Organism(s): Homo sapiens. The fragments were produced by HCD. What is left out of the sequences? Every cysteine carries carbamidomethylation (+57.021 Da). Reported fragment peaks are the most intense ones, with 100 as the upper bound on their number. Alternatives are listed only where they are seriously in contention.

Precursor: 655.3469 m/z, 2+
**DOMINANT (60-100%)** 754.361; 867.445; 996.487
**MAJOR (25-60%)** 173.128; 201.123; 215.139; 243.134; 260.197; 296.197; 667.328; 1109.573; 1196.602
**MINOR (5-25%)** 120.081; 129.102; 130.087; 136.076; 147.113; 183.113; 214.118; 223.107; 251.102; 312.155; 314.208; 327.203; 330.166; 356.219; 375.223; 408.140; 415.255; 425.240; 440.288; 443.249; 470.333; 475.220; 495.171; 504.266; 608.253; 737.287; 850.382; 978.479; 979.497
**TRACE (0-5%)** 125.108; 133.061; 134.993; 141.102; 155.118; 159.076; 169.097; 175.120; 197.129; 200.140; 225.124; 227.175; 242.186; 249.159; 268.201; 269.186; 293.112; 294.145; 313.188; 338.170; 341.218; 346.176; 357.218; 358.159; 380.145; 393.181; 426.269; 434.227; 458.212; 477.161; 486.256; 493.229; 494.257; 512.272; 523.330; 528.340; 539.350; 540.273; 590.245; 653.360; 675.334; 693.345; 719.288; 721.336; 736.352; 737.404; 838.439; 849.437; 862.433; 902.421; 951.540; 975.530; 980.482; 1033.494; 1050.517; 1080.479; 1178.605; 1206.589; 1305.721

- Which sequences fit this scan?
  LSIELSYEDIK
Conf.: 0.99
Runners-up: none

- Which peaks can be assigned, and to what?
  y1 147.113
y2 260.197
y3 375.223
y4 504.266
y5 667.328
y6 754.361
y7 867.445
y7²⁺ 434.227
y8 996.487
y9 1109.573
y10 1196.602
b2 201.123
b3 314.208
b4 443.249
y1-H2O 129.102
y1-NH3 130.087
y2-H2O 242.186
y4-H2O 486.256
y6-H2O 736.352
y7-H2O 849.437
y8-H2O 978.479
b2-H2O 183.113
b3-H2O 296.197
b4-H2O 425.240
a2 173.128
a4 415.255
internal IE-CO 215.139
internal SY-CO 223.107
internal IE-H2O 225.124
internal IE 243.134
internal SY 251.102
internal YE 293.112
internal SIE-H2O 312.155
internal SIE 330.166
internal IEL 356.219
internal EDI 358.159
internal SYE 380.145
internal YED 408.140
internal ELSY 493.229
internal SYED 495.171
immonium Y 136.076

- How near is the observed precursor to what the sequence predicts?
  Expected m/z 655.3479; deviation -1.6 ppm.

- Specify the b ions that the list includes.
  b2, b3 and b4.

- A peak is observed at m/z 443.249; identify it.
  The peak at m/z 443.249 belongs to b4, i.e. the first 4 residues (LSIE), charge 1+.

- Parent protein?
  Carnosine N-methyltransferase (CARNMT1, Q8N4J0), residues 355 to 365.